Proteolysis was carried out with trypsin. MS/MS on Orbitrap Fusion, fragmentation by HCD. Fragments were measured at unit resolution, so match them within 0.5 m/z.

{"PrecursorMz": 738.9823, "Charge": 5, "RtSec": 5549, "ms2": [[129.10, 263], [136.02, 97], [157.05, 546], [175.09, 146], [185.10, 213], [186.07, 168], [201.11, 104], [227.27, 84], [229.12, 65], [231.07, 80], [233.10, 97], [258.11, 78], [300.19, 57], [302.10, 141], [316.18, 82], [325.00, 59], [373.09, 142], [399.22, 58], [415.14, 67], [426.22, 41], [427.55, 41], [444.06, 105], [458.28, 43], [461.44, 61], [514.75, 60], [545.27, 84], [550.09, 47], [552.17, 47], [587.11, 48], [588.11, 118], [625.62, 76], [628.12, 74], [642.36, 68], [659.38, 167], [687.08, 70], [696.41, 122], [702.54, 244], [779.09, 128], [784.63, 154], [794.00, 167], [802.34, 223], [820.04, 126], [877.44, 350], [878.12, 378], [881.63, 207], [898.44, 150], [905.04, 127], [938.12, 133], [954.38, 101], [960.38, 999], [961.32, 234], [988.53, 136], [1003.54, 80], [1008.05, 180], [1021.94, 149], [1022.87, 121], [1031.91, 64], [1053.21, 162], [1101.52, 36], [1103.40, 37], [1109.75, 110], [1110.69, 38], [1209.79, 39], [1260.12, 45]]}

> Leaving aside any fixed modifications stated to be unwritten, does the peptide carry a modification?
The answer is no.

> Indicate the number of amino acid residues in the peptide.
The peptide has 34 residues.

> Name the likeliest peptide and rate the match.
1) AIDDAAAGKPFDTSLLETLEGLAHRGYTEGFLRR - near certain

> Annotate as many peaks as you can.
mz,ion
136.02,immonium Y
157.05,a2 or y1-H2O
175.09,y1
185.10,b2
300.19,b3
415.14,b4
426.22,y3-H2O
444.06,y3
458.28,a5
659.38,y17+++
696.41,y11++ or y18-H2O+++
702.54,y18+++
794.00,b16++
881.63,y15++
938.12,y16++
960.38,y25+++
988.53,y17++
1021.94,y27+++ or b20-NH3++
1053.21,y18++
1109.75,y19++
1209.79,y21++
1260.12,y22++

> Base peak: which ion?
Assignment for m/z 960.38: y25+++, i.e. the last 25 residues (PFDTSLLETLEGLAHRGYTEGFLRR), charge 3+.

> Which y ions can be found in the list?
y1, y3, y15, y16, y17, y18, y19, y21, y22 and y25.

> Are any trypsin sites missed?
2 altogether: after R25 and R33.

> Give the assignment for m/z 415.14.
m/z 415.14 is identified as b4, representing the first 4 residues (AIDD), charge 1+.